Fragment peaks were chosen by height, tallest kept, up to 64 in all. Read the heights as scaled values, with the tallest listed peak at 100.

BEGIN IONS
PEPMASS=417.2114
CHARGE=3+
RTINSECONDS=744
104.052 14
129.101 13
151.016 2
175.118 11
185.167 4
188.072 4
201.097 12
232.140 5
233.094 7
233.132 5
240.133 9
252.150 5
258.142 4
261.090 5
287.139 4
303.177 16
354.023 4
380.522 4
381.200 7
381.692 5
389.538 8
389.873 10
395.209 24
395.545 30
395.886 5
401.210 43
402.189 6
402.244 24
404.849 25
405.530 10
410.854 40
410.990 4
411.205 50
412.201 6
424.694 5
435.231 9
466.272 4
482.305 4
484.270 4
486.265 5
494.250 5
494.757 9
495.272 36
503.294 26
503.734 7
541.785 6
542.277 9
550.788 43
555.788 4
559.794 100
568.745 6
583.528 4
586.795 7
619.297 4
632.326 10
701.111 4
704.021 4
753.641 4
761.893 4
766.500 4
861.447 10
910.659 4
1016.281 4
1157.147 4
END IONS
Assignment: MEKTQETVQR [99%]
Formula: C50H88N16O19S
Theoretical neutral mass: 1248.6132 Da
Mass error: -0.7 ppm
Measured neutral mass: 1248.612 Da
Peak assignments: {"immonium M": 104.052, "y1": 175.118, "a2": 233.094, "internal EK-H2O": 240.133, "y4^2": 252.150, "internal EK": 258.142, "b2": 261.090, "y2": 303.177, "y3": 402.244, "parent-H2O^3": 411.205, "b7^2": 424.694, "y4-NH3": 486.265, "y8^2": 495.272, "y4": 503.294, "y9-H2O^2": 550.788, "y9^2": 559.794, "y7": 861.447}

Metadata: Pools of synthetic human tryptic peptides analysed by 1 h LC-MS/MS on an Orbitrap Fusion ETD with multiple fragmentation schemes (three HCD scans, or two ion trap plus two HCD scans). Recorded for this sample: run type: standard. Method used for fragmentation: HCD. The peptides are synthetic standards.